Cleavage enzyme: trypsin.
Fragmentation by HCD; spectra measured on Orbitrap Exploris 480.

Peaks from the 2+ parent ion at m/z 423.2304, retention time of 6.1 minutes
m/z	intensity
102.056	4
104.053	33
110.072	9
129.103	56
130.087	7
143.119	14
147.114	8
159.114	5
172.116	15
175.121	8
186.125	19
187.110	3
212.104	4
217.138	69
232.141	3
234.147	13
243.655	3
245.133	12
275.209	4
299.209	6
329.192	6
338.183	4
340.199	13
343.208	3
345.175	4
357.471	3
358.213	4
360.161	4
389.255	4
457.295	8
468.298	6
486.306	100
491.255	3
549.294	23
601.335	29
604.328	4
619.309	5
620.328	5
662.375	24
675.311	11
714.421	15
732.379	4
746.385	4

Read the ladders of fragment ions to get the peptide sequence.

The precursor at m/z 423.2304 with charge 2+ has a neutral mass of 844.446 Da.

y series | from C-terminus | start H2O + H+ (19.018):
y1 147.114: +128.096 = K
y2 275.209: +128.095 = K
y(n) 389.255: +114.046 = maybe N, or G + G
y(n) 486.306: +97.051 = P
y(n) 601.335: +115.029 = D
y(n) 714.421: +113.086 = L/I
Gap between the last y ion and the whole peptide (MH+): 131.03 = M

b series, read from the N-terminus, starting from a proton (1.007):
b2 245.133: +244.126 = a gap that fits F + P, or L/I + M (order open)
b3 360.161: +115.028 = D

So far the sequence reads MLDP[gap 114.046]KK, with masses in place of the unread parts. Each L may be isoleucine.

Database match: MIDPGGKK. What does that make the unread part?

114.046 Da is GG, whose residues add up to 114.043.
The whole peptide comes to 844.448 Da, against 844.446 measured.

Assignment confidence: 90%
Labelled peaks: imm. M 104.05; y1-18 129.10; y1-17 130.09; y1 147.11; int. GK 186.13; int. PGG 212.10; a2 217.14; y5^2 243.66; b2 245.13; y2 275.21; int. PGGK 340.20; b3 360.16; y4 389.26; y5 486.31; y6 601.34; y7 714.42